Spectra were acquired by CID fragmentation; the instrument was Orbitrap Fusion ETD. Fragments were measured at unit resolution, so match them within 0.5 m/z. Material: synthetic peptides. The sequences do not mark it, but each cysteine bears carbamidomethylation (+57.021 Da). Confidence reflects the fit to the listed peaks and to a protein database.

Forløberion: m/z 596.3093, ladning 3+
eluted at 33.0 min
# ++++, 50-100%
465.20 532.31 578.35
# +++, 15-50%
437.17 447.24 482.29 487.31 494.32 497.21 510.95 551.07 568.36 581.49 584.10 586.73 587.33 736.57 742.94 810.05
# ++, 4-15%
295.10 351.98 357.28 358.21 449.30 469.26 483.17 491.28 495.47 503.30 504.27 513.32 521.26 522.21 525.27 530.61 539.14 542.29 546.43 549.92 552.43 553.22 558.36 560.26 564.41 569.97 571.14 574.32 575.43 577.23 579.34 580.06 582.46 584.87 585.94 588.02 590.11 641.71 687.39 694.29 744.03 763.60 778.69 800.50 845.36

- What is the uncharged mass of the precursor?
  1785.906 Da, calculated as (m/z − 1.00728) × 3.

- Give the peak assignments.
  {"487.31": "y4", "800.50": "y7", "736.57": "y13²⁺", "810.05": "y14²⁺", "845.36": "y15²⁺", "494.32": "b9²⁺", "551.07": "y9²⁺ or b10²⁺", "687.39": "y6 or b7"}

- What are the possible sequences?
  PAFTQAAYHLTVPENK
P(correct): 99%